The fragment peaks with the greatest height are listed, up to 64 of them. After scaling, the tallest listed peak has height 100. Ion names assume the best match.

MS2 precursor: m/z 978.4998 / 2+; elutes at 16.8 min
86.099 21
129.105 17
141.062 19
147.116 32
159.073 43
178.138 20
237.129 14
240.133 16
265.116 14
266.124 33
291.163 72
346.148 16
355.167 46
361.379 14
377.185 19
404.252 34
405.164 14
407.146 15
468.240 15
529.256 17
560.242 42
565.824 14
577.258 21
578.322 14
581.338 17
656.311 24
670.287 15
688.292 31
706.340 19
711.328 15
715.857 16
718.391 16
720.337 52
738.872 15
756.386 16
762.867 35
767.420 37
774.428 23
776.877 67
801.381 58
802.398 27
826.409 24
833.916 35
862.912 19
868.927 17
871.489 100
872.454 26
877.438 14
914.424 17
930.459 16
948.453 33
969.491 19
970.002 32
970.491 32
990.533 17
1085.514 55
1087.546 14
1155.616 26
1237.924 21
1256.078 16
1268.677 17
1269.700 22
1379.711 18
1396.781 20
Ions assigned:
871.49 y8
291.16 y3
776.88 b13^2
801.38 b7
1085.51 b9
720.34 b12^2
159.07 b2
560.24 b5
767.42 y13^2
404.25 y4
948.45 b8
266.12 int HQ
147.12 y1
970.00 parent-NH3^2
970.49 parent-NH3^2 M+1
688.29 b6
802.40 b7 M+1
1155.62 y10
656.31 b11^2
774.43 y7
1269.70 y11 M+1
86.10 immonium L/I
1396.78 y12
969.49 parent-H2O^2
141.06 b2-H2O
1379.71 y12-NH3
129.11 y1-H2O
1268.68 y11
990.53 y9-H2O
930.46 b8-H2O
670.29 b6-H2O
711.33 b12-H2O^2
468.24 int PEQL
265.12 int TY
405.16 b4-H2O
578.32 y10^2
Suggested sequence: TGTYHQLFHPEQLISGK
How sure: 99%
Formula: C89H134N24O26; Monoisotopic mass: 1954.9901 Da; Mass error: -2.6 ppm; Intensity explained: 67%; Cleavages seen: 13 of 16; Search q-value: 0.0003; Source protein: Tubulin alpha chain (LOC724291, A0A7M7MT55); Residues: 63-79; Order not fixed by the main ion series: T1-G2, T3-Y4, S15-G16

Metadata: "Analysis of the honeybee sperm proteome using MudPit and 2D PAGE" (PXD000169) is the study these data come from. Sampled organism(s): Apis mellifera. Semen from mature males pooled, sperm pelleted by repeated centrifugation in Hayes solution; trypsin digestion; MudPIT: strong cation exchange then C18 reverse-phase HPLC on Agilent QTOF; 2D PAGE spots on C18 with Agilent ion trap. The sample: material: sperm; time: adult male, 2-3 weeks after emergence; method: MudPIT, strong cation exchange then C18, Agilent QTOF. The proteins underwent trypsin digestion.